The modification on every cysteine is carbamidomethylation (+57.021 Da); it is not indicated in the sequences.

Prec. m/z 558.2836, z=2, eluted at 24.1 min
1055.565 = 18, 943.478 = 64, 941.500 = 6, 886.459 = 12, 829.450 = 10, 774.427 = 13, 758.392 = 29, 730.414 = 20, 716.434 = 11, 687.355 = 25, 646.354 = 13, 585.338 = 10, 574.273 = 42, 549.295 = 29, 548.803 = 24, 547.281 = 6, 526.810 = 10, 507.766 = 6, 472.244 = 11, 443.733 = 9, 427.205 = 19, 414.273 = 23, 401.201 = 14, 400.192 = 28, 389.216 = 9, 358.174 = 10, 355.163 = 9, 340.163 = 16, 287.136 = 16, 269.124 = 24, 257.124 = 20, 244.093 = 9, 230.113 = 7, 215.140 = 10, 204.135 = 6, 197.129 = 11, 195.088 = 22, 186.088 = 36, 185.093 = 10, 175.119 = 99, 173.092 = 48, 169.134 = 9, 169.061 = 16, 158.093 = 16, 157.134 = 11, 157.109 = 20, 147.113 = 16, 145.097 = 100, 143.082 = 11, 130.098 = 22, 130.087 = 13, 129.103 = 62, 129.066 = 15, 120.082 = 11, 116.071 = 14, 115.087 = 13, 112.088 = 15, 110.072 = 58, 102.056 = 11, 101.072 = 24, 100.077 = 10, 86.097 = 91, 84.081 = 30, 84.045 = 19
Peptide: TAGGAAIFHDR (99%)
Molecular formula: C48H74N16O15
Monoisotopic mass: 1114.5520 Da
Error: +0.6 ppm
Cleavages seen: 9 of 10
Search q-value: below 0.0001
Protein: Putative esterase (Pden_2565, A1B558)
Organism: Paracoccus denitrificans
Order not fixed by the main ion series: H9-D10
Peak labels: 86.10 immonium L/I, 101.07 int AG-28, 110.07 immonium H, 112.09 immonium R-17, 115.09 int AA-28, 120.08 immonium F, 129.07 int AG, 143.08 int AA, 145.10 a2, 157.11 y1-18, 158.09 y1-17, 173.09 b2, 175.12 y1, 186.09 int AGG, 230.11 b3, 257.12 int AGGA, 269.12 b4-18, 287.14 b4, 340.16 b5-18, 358.17 b5, 427.21 y3, 443.73 y8^2+, 472.24 y9^2+, 507.77 y10^2+, 574.27 y4, 687.36 y5, 758.39 y6, 886.46 y8, 943.48 y9

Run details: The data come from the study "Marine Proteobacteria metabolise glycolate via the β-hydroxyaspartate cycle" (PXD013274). Organism(s): Paracoccus denitrificans PD1222. The study asks how marine Proteobacteria assimilate glyoxylate derived from glycolate, and proposes the β-hydroxyaspartate cycle. The proteome of Paracoccus denitrificans grown on glycolate was compared with growth on succinate, with four replicate cultures per carbon source. Recorded for this sample: strain: PD1222; material: cells; time: mid-exponential phase; extract: SDS lysate, tryptic peptides (SP3). Protease: trypsin. Data were collected on Q Exactive.